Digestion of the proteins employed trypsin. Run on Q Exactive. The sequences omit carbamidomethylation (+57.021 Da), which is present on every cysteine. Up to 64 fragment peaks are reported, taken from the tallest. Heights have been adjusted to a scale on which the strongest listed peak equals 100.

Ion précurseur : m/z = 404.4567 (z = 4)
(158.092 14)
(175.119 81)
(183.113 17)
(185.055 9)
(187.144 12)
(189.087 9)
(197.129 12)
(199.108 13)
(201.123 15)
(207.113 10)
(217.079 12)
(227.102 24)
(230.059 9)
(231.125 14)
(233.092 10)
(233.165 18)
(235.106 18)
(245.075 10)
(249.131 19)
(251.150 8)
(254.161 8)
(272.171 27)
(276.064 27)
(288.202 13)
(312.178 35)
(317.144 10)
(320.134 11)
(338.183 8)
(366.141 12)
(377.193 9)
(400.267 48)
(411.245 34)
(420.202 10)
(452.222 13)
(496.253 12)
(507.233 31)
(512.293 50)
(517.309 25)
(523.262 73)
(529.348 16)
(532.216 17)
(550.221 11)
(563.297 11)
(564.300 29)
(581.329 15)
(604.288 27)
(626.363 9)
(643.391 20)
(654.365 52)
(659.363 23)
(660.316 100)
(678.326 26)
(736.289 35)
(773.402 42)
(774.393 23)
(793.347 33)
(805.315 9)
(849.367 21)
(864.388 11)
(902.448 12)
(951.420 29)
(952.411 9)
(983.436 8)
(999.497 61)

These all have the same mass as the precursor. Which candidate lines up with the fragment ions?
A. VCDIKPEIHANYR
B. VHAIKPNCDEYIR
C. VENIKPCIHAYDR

Selected: A, VCDIKPEIHANYR.

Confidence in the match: 99%
Fragment ions:
| m/z | ion |
|---|---|
| 158.092 | y1-NH3 |
| 175.119 | y1 |
| 338.183 | y2 |
| 452.222 | y3 |
| 523.262 | y4 |
| 564.300 | y9(2+) |
| 660.316 | y5 |
| 773.402 | y6 |
| 902.448 | y7 |
| 999.497 | y8 |